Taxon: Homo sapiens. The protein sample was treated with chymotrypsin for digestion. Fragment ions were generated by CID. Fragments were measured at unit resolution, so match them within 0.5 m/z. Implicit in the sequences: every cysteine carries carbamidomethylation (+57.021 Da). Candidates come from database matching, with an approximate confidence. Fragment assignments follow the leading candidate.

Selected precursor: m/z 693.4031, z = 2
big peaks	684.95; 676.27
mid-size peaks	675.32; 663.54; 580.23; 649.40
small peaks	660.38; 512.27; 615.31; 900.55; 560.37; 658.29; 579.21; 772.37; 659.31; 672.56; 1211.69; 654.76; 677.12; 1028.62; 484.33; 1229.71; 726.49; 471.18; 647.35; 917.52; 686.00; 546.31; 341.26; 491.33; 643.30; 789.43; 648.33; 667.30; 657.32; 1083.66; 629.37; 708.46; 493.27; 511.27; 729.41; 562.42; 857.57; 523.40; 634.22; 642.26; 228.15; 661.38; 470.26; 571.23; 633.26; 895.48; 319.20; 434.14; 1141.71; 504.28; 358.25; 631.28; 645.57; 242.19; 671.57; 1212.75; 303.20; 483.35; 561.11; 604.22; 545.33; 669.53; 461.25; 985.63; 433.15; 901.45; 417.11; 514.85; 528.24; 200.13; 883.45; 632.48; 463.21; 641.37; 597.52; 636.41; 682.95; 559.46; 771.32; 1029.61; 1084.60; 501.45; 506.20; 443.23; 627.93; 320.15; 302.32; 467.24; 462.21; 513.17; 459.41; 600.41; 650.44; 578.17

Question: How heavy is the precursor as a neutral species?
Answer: Applying (m/z − 1.00728) × 2 yields 1384.792 Da.

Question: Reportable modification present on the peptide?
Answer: Modifications to report: none.

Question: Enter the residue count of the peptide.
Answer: Residues: 11.

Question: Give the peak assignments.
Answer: 200.13 -> a2, 228.15 -> b2, 303.20 -> y2, 341.26 -> b3, 580.23 -> y9²⁺ or b5-NH3, 597.52 -> b5, 643.30 -> y5-NH3, 660.38 -> y5, 661.38 -> y5 iso1, 708.46 -> b6-H2O, 726.49 -> b6, 771.32 -> y6-H2O, 772.37 -> y6-NH3, 789.43 -> y6, 900.55 -> y7-NH3, 901.45 -> y7-NH3 iso1, 917.52 -> y7, 1028.62 -> y8-NH3, 1029.61 -> y8-NH3 iso1, 1083.66 -> b9, 1084.60 -> b9 iso1, 1141.71 -> y9-NH3, 1211.69 -> b10, 1212.75 -> b10 iso1

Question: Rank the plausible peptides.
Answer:
1. NIIKKESNRQR (99%)

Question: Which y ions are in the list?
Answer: y2, y5, y6 and y7.

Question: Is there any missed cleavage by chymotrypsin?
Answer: No missed sites.

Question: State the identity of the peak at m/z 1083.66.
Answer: The peak at m/z 1083.66 is assigned to b9, which represents the first 9 residues (NIIKKESNR), charge 1+.